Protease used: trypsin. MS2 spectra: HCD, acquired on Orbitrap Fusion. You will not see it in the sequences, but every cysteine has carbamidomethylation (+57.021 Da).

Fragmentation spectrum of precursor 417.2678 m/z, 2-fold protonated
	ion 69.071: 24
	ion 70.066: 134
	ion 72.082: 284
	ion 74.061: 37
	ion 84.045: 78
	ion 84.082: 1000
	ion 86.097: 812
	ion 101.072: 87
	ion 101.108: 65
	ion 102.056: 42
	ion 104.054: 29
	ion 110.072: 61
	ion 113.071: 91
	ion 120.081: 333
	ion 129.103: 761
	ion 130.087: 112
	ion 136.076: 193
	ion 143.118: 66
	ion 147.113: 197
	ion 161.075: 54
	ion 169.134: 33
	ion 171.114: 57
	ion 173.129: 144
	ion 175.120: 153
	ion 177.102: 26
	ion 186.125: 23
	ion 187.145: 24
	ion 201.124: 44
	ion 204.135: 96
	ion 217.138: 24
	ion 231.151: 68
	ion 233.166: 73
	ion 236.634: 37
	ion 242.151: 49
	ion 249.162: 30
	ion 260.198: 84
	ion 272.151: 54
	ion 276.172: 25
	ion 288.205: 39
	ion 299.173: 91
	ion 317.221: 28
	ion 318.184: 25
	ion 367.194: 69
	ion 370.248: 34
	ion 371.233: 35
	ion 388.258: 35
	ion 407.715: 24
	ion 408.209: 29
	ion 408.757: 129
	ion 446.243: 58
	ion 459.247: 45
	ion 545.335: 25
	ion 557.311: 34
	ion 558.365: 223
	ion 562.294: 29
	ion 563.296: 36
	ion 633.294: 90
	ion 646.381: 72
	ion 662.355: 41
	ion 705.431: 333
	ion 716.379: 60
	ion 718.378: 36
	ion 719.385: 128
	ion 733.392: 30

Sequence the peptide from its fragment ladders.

The uncharged mass of the precursor at m/z 417.2678 (2+) is 832.521 Da.

y ladder from the C-terminus, baseline water + proton = 19.018:
y1 147.113: +128.095 = K
y2 260.198: +113.085 = L/I
y3 388.258: +128.060 = Q
y5 558.365: +170.107 = perhaps A + V, or G + L/I (order unknown)
y6 705.431: +147.066 = F
Taking the last y ion from MH+ leaves 128.10 = K

What the steps support is KF{170.107}QLK; they leave the rest open. I and L are not distinguished.

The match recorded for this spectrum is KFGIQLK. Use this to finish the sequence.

GI weighs 170.106, for the gap of 170.107.
The whole peptide comes to 832.517 Da, against 832.521 measured.

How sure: 99%
Ion assignments: 147.113 y(1); 260.198 y(2); 388.258 y(3); 558.365 y(5); 705.431 y(6); 276.172 b(2); 129.103 y(1)-H2O; 130.087 y(1)-NH3; 370.248 y(3)-H2O; 371.233 y(3)-NH3; 557.311 b(5)-NH3; 101.108 a(1); 408.757 parent-NH3++; 299.173 int. GIQ; 318.184 int. FGI; 446.243 int. FGIQ; 84.045 imm Q-NH3; 84.082 imm K-NH3; 86.097 imm L/I; 101.072 imm Q; 120.081 imm F